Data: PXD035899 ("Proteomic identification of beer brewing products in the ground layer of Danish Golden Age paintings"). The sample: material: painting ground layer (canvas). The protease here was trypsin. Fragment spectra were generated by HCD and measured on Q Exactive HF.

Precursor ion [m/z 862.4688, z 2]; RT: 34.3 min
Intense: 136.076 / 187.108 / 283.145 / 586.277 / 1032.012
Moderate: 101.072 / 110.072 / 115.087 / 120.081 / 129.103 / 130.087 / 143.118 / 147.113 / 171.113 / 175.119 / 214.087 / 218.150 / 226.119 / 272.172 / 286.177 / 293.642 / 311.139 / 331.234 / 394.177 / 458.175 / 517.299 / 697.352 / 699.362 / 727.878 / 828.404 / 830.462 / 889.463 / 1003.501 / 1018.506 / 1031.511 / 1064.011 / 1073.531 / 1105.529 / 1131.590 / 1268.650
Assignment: GLVK(+58.01)HLEGISDADIAK
Assignment confidence: more likely than not, 75%
Runners-up: something unlisted - less likely, 25%
Neutral mass: 1722.923 Da
Annotation:
129.103 y1-H2O
218.150 y2
147.113 y1
697.352 b13++
110.072 immonium H
1268.650 y12
1131.590 y11
130.087 y1-NH3
171.113 b2
1018.506 y10
889.463 y9
143.118 a2
331.234 y3
517.299 y5
727.878 y13++